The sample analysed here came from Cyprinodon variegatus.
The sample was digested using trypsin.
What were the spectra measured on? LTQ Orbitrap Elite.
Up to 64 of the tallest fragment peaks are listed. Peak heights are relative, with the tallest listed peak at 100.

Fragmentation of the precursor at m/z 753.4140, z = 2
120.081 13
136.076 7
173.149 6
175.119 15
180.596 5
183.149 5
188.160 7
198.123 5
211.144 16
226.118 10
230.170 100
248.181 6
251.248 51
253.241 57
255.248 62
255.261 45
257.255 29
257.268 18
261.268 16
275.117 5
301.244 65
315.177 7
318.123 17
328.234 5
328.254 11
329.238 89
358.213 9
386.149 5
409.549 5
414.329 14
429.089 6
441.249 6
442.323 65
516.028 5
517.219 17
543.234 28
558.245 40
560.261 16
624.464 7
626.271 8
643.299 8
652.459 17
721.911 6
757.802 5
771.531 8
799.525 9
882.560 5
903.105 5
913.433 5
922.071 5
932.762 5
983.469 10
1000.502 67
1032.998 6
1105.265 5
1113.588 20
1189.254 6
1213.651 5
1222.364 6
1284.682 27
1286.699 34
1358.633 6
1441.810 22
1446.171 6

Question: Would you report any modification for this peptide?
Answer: Yes, report a TMT 6/10/11-plex tag on the N-terminus, oxidation on M6 and carbamidomethylation on C9.

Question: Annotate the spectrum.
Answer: {"cleaved tag": 230.170, "b1": 329.238, "y8-CH4SO": 1000.502, "b2": 442.323, "a1": 301.244, "y4-NH3": 543.234, "y9-CH4SO": 1113.588, "b4": 652.459, "y2-NH3": 318.123, "y4": 560.261, "y1": 175.119, "a2": 414.329, "imm. F": 120.081, "b5": 799.525, "internal-PLF": 358.213, "a5": 771.531, "y5-CH4SO": 643.299, "a4": 624.464, "internal-PQC[Carbamidomethyl]": 386.149, "b6-CH4SO": 882.560}

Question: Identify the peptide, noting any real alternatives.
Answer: [TMT6plex]-VIPLFM[Oxidation]PQC[Carbamidomethyl]R - confident, 99%

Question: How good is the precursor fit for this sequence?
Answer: The calculated m/z equals 753.4121; accordingly, the error equals +2.5 ppm.

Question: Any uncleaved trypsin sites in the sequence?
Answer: The peptide contains none.

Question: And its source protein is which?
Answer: Alcohol dehydrogenase 1-like (A0A3Q2GMJ4), residues 91 to 100.

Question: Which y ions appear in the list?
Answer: y1 and y4.